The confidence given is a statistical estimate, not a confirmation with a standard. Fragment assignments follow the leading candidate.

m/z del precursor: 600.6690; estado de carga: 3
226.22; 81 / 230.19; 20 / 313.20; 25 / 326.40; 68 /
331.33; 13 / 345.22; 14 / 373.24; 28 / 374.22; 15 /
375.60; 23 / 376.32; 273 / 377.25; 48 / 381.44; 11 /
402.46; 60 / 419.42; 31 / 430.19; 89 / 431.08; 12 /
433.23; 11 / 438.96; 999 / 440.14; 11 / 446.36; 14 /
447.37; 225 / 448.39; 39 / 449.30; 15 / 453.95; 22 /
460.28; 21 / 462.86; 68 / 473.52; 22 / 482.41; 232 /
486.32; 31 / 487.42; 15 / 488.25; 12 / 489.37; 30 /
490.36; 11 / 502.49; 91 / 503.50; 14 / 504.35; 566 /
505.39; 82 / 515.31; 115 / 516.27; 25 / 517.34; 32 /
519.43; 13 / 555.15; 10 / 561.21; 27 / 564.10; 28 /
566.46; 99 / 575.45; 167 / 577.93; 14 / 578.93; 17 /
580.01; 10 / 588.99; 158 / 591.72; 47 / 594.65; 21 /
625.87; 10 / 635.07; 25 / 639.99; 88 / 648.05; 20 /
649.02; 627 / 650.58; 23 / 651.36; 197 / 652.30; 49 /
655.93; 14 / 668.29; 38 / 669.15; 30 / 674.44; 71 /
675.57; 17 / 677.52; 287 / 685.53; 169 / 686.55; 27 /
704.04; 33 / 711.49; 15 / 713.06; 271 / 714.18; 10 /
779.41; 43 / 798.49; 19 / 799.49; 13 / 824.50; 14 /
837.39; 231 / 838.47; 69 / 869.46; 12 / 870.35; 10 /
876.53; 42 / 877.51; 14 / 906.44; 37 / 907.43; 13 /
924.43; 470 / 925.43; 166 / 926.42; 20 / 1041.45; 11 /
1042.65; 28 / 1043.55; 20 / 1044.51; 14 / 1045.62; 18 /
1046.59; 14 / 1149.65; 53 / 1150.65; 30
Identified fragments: 326.40: y4²⁺; 376.32: y1; 377.25: y1 iso1; 438.96: y6²⁺; 447.37: y2; 448.39: y2 iso1; 462.86: b6²⁺; 482.41: y7²⁺; 486.32: y3-H2O; 502.49: b7-H2O²⁺; 504.35: y3; 505.39: y3 iso1; 561.21: b3; 566.46: b8-H2O²⁺; 575.45: b8²⁺; 639.99: b9-H2O²⁺; 649.02: b9²⁺; 651.36: y4; 652.30: y4 iso1; 674.44: b4; 675.57: b4 iso1; 677.52: b10²⁺; 713.06: b11²⁺; 779.41: y5; 837.39: b5; 838.47: b5 iso1; 876.53: y6; 877.51: y6 iso1; 906.44: b6-H2O; 907.43: b6-H2O iso1; 924.43: b6; 925.43: b6 iso1; 1149.65: b8; 1150.65: b8 iso1
Possible sequences:
1. (+229.16)-TTELYSPQFGAK(+229.16) | 99%
Mods: a TMT 6/10/11-plex tag on the N-terminus and a TMT 6/10/11-plex tag on K12; Monoisotopic mass: 1798.9871 Da; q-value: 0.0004; Protein match: High affinity cAMP-specific and IBMX-insensitive 3',5'-cyclic phosphodiesterase 8A (PDE8A, O60658); Taxon: Homo sapiens; Order not shown by the fragments: T1-E3

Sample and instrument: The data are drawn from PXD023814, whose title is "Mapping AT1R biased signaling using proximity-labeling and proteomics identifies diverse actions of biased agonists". Biological source: Homo sapiens. Recorded for this sample: material: cells (streptavidin-enriched proximity-labeled proteins); genotype: doxycycline-inducible AT1R-APEX overexpression; extract: biotin-streptavidin enrichment; method: TMT multiplexed labeling, Orbitrap. The peptides result from digestion with trypsin. The method of fragmentation was CID. Expect fragment mass errors of up to 0.5 m/z.